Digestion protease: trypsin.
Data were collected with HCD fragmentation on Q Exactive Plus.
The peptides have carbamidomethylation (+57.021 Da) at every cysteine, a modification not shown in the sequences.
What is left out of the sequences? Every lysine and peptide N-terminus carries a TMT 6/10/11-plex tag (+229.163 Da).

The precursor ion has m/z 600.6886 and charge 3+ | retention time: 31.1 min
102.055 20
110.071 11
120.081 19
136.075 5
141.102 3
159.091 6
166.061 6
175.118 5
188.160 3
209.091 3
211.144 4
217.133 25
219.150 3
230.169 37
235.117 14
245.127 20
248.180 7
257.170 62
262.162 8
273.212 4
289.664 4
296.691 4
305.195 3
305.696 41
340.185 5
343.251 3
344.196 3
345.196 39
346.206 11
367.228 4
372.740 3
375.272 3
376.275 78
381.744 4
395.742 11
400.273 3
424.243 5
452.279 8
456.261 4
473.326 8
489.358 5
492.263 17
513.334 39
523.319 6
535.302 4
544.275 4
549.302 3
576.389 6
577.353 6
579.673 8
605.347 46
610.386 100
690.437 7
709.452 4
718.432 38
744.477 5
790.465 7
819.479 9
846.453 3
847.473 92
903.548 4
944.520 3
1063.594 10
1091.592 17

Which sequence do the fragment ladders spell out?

With a charge of 3+, the precursor at m/z 600.6886 amounts to 1799.044 Da as a neutral molecule.

y ladder as read from the C-terminus, with water plus a proton (19.018) as the base:
y1 376.275: +357.257 = K(+229.16)
y2 513.334: +137.059 = H
y3 610.386: +97.052 = P
y4 709.452: +99.066 = V
Difference between MH+ and the last y ion: 1090.60 = a gap of unknown composition

Start at 1.007 (a proton) and follow the b series from the N-terminus:
b1 345.196: +344.189 = a mass that would fit D, after taking off the terminal +229.16
b2 492.263: +147.067 = F
b3 605.347: +113.084 = L/I
b4 718.432: +113.085 = L/I
b5 847.473: +129.041 = E
b6 944.520: +97.047 = P
b7 1091.592: +147.072 = F

What the steps support is [344.189 Da]FLLEPFVPHK; they leave the rest open. L = Leu or Ile.

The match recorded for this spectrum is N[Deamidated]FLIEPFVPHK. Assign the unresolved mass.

344.189 Da is [TMT6plex]-N[Deamidated], whose residues add up to 344.190.
Total: 1799.039 Da calculated, 1799.044 Da from the precursor.

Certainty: very high, 99%
Fragment annotation: Imm-E 102.055, Imm-H 110.071, Imm-F 120.081, internal PF-28 217.133, intact tag 230.169, internal PH 235.117, internal PF 245.127, y2(2+) 257.170, y3(2+) 305.696, internal IEP 340.185, internal PFV 344.196, b1 345.196, y1 376.275, b2 492.263, y2 513.334, a3 577.353, b3 605.347, y3 610.386, a4 690.437, y4 709.452, b4 718.432, a5 819.479, b5 847.473, b6 944.520, a7 1063.594, b7 1091.592